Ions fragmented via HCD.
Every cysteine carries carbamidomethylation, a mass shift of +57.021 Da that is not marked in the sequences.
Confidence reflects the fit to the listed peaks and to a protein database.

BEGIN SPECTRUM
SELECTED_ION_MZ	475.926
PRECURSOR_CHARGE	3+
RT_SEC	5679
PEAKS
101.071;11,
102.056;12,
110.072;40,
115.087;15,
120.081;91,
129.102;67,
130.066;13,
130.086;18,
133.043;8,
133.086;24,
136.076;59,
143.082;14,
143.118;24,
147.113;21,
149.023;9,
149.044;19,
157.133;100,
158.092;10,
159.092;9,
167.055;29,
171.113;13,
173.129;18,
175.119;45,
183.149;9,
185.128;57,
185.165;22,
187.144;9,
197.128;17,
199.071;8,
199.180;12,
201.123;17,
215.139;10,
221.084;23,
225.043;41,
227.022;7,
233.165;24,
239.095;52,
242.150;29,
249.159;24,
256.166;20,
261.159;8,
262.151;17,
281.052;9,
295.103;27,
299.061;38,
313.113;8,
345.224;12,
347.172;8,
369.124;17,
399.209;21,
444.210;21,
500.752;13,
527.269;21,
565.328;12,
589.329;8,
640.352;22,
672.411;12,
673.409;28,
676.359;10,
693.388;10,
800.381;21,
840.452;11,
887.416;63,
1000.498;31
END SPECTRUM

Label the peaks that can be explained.
101.071 -> imm. Q; 110.072 -> imm. H; 133.043 -> imm. C(cam); 157.133 -> a(2); 158.092 -> y(1)-NH3; 175.119 -> y(1); 185.128 -> b(2); 242.150 -> int AAV; 256.166 -> b(3); 262.151 -> y(2); 399.209 -> y(3); 444.210 -> y(7) 2+; 500.752 -> y(8) 2+; 527.269 -> y(4); 640.352 -> y(5); 800.381 -> y(6); 887.416 -> y(7); 1000.498 -> y(8)

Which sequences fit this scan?
ALAAVLSCLQHSR (99%)

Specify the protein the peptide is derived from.
Hexokinase-3 (HK3, P52790), residues 402 to 414.